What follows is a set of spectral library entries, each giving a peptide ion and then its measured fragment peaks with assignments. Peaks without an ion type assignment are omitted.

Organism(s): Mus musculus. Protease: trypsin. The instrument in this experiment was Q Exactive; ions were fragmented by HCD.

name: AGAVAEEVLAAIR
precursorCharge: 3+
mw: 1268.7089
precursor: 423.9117
peakList:
- peak_mz: 101.071
  rel_int: 3
  assignment: "a2"
- peak_mz: 102.055
  rel_int: 19
  assignment: "imm(E)"
- peak_mz: 115.087
  rel_int: 4
  assignment: "int. AA-CO"
- peak_mz: 129.066
  rel_int: 5
  assignment: "b2"
- peak_mz: 143.082
  rel_int: 4
  assignment: "int. AA"
- peak_mz: 157.134
  rel_int: 5
  assignment: "int. LA-CO"
- peak_mz: 158.093
  rel_int: 6
  assignment: "y1-NH3"
- peak_mz: 171.112
  rel_int: 5
  assignment: "int. AV"
- peak_mz: 173.092
  rel_int: 4
  assignment: "int. AE-CO"
- peak_mz: 175.119
  rel_int: 30
  assignment: "y1"
- peak_mz: 185.129
  rel_int: 11
  assignment: "int. LA"
- peak_mz: 200.103
  rel_int: 18
  assignment: "b3"
- peak_mz: 201.087
  rel_int: 11
  assignment: "int. AE"
- peak_mz: 241.082
  rel_int: 4
  assignment: "int. EE-H2O"
- peak_mz: 259.093
  rel_int: 6
  assignment: "int. EE"
- peak_mz: 271.176
  rel_int: 17
  assignment: "y2-NH3"
- peak_mz: 288.202
  rel_int: 6
  assignment: "y2"
- peak_mz: 299.171
  rel_int: 5
  assignment: "b4"
- peak_mz: 330.129
  rel_int: 4
  assignment: "int. AEE"
- peak_mz: 342.213
  rel_int: 5
  assignment: "y3-NH3"
- peak_mz: 359.241
  rel_int: 36
  assignment: "y3"
- peak_mz: 370.208
  rel_int: 5
  assignment: "b5"
- peak_mz: 430.277
  rel_int: 100
  assignment: "y4"
- peak_mz: 499.252
  rel_int: 11
  assignment: "b6"
- peak_mz: 543.361
  rel_int: 65
  assignment: "y5"
- peak_mz: 628.292
  rel_int: 17
  assignment: "b7"
- peak_mz: 642.431
  rel_int: 12
  assignment: "y6"
- peak_mz: 771.467
  rel_int: 4
  assignment: "y7"
Confidence: 99%

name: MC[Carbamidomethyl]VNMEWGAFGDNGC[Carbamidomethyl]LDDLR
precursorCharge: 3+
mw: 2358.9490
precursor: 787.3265
peakList:
- peak_mz: 175.119
  rel_int: 15
  assignment: "y1"
- peak_mz: 288.204
  rel_int: 82
  assignment: "y2"
- peak_mz: 518.259
  rel_int: 18
  assignment: "y4"
- peak_mz: 631.339
  rel_int: 20
  assignment: "y5"
- peak_mz: 765.270
  rel_int: 17
  assignment: "b6"
- peak_mz: 791.364
  rel_int: 14
  assignment: "y6"
- peak_mz: 848.396
  rel_int: 55
  assignment: "y7"
- peak_mz: 962.439
  rel_int: 25
  assignment: "y8"
- peak_mz: 1077.469
  rel_int: 27
  assignment: "y9"
- peak_mz: 1134.478
  rel_int: 100
  assignment: "y10"
- peak_mz: 1281.554
  rel_int: 24
  assignment: "y11"
Confidence: 99%

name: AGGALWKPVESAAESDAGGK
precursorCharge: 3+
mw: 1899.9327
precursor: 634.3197
peakList:
- peak_mz: 131.081
  rel_int: 10
  assignment: "y3^2"
- peak_mz: 147.113
  rel_int: 21
  assignment: "y1"
- peak_mz: 159.078
  rel_int: 10
  assignment: "int. SA"
- peak_mz: 159.091
  rel_int: 17
  assignment: "imm(W)"
- peak_mz: 169.133
  rel_int: 9
  assignment: "int. PV-CO"
- peak_mz: 186.088
  rel_int: 51
  assignment: "b3"
- peak_mz: 187.107
  rel_int: 11
  assignment: "y2-NH3"
- peak_mz: 197.128
  rel_int: 15
  assignment: "int. PV"
- peak_mz: 204.135
  rel_int: 11
  assignment: "y2"
- peak_mz: 229.131
  rel_int: 14
  assignment: "a4"
- peak_mz: 257.125
  rel_int: 15
  assignment: "b4"
- peak_mz: 261.156
  rel_int: 19
  assignment: "y3"
- peak_mz: 332.193
  rel_int: 59
  assignment: "y4"
- peak_mz: 370.208
  rel_int: 25
  assignment: "b5"
- peak_mz: 534.254
  rel_int: 57
  assignment: "y6"
- peak_mz: 645.284
  rel_int: 17
  assignment: "y7-H2O"
- peak_mz: 663.292
  rel_int: 66
  assignment: "y7"
- peak_mz: 673.328
  rel_int: 24
  assignment: "y14^2"
- peak_mz: 734.324
  rel_int: 89
  assignment: "y8"
- peak_mz: 805.365
  rel_int: 15
  assignment: "y9"
- peak_mz: 892.401
  rel_int: 25
  assignment: "y10"
- peak_mz: 1217.572
  rel_int: 100
  assignment: "y13"
Confidence: 99%

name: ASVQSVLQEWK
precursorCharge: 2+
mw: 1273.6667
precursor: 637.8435
peakList:
- peak_mz: 101.072
  rel_int: 74
  assignment: "imm(Q)"
- peak_mz: 102.056
  rel_int: 82
  assignment: "imm(E)"
- peak_mz: 129.103
  rel_int: 81
  assignment: "y1-H2O"
- peak_mz: 130.087
  rel_int: 25
  assignment: "y1-NH3"
- peak_mz: 147.113
  rel_int: 61
  assignment: "y1"
- peak_mz: 159.077
  rel_int: 49
  assignment: "b2"
- peak_mz: 240.134
  rel_int: 74
  assignment: "b3-H2O"
- peak_mz: 333.194
  rel_int: 60
  assignment: "y2"
- peak_mz: 500.270
  rel_int: 20
  assignment: "y8-H2O^2"
- peak_mz: 590.300
  rel_int: 22
  assignment: "y4"
- peak_mz: 703.375
  rel_int: 65
  assignment: "y5"
- peak_mz: 802.448
  rel_int: 28
  assignment: "y6"
- peak_mz: 889.480
  rel_int: 100
  assignment: "y7"
- peak_mz: 1000.509
  rel_int: 28
  assignment: "y8-NH3"
- peak_mz: 1017.537
  rel_int: 29
  assignment: "y8"
Confidence: 99%